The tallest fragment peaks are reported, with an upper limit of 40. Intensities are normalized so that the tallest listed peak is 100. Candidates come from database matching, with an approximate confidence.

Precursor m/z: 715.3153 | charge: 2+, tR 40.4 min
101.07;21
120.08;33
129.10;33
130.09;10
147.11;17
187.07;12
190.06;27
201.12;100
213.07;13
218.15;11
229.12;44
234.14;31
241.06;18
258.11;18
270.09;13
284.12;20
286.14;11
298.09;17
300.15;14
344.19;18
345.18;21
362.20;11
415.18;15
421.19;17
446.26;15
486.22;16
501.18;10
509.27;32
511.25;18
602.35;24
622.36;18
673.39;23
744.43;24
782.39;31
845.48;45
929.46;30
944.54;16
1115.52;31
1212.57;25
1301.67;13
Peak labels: 147.11 y1 +K, 234.14 y2 +S, 362.20 y3 +Q, 509.27 y4 +F, 622.36 y5 +L, 782.39 y6 +C(cam), 929.46 y7 +F, 1115.52 y9 +GE, 1212.57 y10 +P, 501.18 b4, 129.10 y1-H2O, 130.09 y1-NH3, 344.19 y3-H2O, 345.18 y3-NH3, 190.06 a1, 284.12 int(PGE), 421.19 int(FC(cam)L), 101.07 Imm-Q, 120.08 Imm-F
Suggested sequence: (cam)-C(cam)PGEFC(cam)LFQSK (0.90)
Chemical formula: C62H92N16O19S2
Calculated monoisotopic mass: 1428.6166 Da
Error: -0.4 ppm
Matched intensity: 48%
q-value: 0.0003
From protein: Lactotransferrin (Ltf, P08071)
Taxon: Mus musculus
Observed mass: 1428.616 Da

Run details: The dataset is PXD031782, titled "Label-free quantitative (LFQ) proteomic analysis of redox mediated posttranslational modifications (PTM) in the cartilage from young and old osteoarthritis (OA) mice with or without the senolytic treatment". Organism: Mus musculus. Sample details: strain: C57BL/6; material: knee joint cartilage; health: osteoarthritis (anterior cruciate ligament transection). Proteins were subjected to digestion with trypsin. Which instrument? Q Exactive HF.